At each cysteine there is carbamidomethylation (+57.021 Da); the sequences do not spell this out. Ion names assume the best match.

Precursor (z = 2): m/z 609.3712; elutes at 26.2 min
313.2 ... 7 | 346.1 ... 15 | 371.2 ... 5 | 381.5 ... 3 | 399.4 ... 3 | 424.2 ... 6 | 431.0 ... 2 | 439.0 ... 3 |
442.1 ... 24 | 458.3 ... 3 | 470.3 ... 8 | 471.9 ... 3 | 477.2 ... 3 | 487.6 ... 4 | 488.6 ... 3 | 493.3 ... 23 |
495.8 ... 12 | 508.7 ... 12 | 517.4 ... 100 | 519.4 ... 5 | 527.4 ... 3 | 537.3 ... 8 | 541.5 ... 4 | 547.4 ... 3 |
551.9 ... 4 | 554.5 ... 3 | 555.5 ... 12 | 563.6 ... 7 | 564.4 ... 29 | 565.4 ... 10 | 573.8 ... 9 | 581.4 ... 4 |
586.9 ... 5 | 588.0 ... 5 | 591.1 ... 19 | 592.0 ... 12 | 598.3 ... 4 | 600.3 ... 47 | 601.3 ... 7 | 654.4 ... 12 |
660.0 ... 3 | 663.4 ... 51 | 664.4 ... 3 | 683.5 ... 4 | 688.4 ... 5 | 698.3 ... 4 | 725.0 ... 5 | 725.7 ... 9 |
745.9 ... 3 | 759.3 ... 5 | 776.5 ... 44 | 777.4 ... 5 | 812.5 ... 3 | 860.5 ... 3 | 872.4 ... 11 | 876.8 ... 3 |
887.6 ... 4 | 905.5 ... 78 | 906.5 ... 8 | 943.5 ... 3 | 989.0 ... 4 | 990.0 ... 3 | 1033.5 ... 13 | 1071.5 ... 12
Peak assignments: 346.1 y3 | 493.3 y4 | 564.4 y5 | 663.4 y6 | 776.5 y7 | 905.5 y8 | 1033.5 y9 | 517.4 y9^2 | 573.8 y10^2 | 313.2 b3 | 442.1 b4 | 555.5 b5 | 654.4 b6 | 725.7 b7 | 872.4 b8 | 943.5 b9 | 1071.5 b10 | 887.6 y8-H2O | 424.2 b4-H2O | 537.3 b5-H2O | 600.3 precursor-H2O^2 | 565.4 y5 13C | 664.4 y6 13C | 777.4 y7 13C | 906.5 y8 13C
Ranked matches:
- AIKEIVAFAQK: 0.99
Modified residues: none
Molecular formula: C57H96N14O15
Monoisotopic mass: 1216.7180 Da
Precursor error: +8.1 ppm
Matched intensity: 74%
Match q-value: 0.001
Observed mass: 1216.728 Da
Order not fixed by the main ion series: none

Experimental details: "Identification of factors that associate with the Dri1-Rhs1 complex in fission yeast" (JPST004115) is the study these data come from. Digestion: trypsin. Tandem mass spectra were obtained on LTQ Orbitrap by means of CID fragmentation. Fragments were measured at unit resolution, so match them within 0.5 m/z.